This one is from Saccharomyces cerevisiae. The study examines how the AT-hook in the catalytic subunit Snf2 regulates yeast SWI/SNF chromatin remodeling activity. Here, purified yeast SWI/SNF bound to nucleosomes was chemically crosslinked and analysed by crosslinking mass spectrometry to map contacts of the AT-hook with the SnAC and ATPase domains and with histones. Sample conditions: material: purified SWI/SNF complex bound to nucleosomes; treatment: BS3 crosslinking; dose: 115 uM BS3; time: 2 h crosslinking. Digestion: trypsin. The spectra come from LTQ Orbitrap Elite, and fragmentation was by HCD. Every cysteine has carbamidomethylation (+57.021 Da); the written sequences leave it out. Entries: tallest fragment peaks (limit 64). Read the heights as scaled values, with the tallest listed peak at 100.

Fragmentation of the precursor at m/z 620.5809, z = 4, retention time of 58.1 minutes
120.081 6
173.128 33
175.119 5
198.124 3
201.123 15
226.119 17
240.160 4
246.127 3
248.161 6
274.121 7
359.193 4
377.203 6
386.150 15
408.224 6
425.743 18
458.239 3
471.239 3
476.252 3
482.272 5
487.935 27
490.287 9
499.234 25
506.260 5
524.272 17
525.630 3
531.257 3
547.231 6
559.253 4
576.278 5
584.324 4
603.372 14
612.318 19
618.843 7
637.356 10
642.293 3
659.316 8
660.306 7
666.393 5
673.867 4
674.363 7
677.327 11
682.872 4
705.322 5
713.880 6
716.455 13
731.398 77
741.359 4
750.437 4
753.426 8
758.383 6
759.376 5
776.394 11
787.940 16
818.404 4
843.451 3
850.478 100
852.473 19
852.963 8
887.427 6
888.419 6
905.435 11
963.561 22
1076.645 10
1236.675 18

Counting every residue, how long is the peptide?
Residues: 22.

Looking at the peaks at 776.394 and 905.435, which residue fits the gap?
A gap of 129.041 fits glutamate (E), residue mass 129.043.

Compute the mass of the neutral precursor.
2478.294 Da = 4 × (m/z − 1.00728).

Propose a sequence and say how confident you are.
TVAGFSNVELPQCIIPSSYIKR
Confidence in the match: 99%
Could also be: nothing close

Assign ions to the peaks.
120.081 is Imm-F, 173.128 is a2, 175.119 is y1, 198.124 is internal PQ-CO, 201.123 is b2, 226.119 is internal PQ, 246.127 is internal CI-CO, 274.121 is internal CI, 386.150 is internal PQC, 425.743 is y7²⁺, 458.239 is b5-H2O, 476.252 is b5, 487.935 is y12³⁺, 499.234 is internal LPQC, 525.630 is y13³⁺, 612.318 is internal PQCII, 618.843 is y10²⁺, 659.316 is b7-H2O, 666.393 is y5, 673.867 is y11-H2O²⁺, 674.363 is y11-NH3²⁺, 677.327 is b7, 682.872 is y11²⁺, 731.398 is y12²⁺, 753.426 is y6, 758.383 is b8-H2O, 776.394 is b8, 787.940 is y13²⁺, 843.451 is y14-H2O²⁺, 850.478 is y7, 887.427 is b9-H2O, 905.435 is b9, 963.561 is y8, 1076.645 is y9, 1236.675 is y10